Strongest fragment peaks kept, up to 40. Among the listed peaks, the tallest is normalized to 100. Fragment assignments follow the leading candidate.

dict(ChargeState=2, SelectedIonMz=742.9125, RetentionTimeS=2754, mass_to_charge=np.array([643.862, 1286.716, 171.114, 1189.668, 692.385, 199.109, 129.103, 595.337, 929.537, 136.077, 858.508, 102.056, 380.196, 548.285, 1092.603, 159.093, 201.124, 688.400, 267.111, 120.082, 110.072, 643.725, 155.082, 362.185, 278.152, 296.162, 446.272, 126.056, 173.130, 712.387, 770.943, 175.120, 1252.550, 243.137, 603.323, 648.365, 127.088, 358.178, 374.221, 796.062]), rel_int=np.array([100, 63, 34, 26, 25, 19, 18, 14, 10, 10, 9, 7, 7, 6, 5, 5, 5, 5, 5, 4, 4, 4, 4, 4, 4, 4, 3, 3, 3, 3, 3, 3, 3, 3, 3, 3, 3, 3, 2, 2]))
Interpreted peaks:
102.056 → imm. E
136.077 → imm. Y
171.114 → a2
175.120 → y1
199.109 → b2
243.137 → internal-LE
278.152 → b3-H2O
296.162 → b3
358.178 → internal-PPY
446.272 → y4
595.337 → y11^2
643.862 → y12^2
688.400 → y6
692.385 → y13^2
858.508 → y8
929.537 → y9
1092.603 → y10
1189.668 → y11
1286.716 → y12
Top candidate: TPPPYAGILEGITR (confidence 0.99)
Molecular formula: C68H109N17O20; Calculated mass: 1483.8035 Da; Error: +4.7 ppm; Matched intensity: 79%; Backbone bonds with an ion: 9 of 13; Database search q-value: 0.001; Protein: Branched-chain-amino-acid aminotransferase (ilvE, A0A1M6E5K7); Protein positions: 200-213; Observed mass: 1483.810 Da

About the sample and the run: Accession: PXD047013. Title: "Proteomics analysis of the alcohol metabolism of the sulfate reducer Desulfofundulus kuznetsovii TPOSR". The sample comes from Desulfofundulus sp. TPOSR. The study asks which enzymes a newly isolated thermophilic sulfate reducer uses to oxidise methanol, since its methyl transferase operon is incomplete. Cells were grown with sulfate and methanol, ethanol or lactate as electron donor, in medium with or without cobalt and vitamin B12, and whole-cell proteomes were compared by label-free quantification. Recorded for this sample: strain: TPOSR (DSM 110707); genome: GCF_011393055.1; material: cells; treatment: methanol (20 mM) as electron donor; time: mid-exponential phase. Enzyme: trypsin. Data were collected with HCD fragmentation on Orbitrap Exploris 480.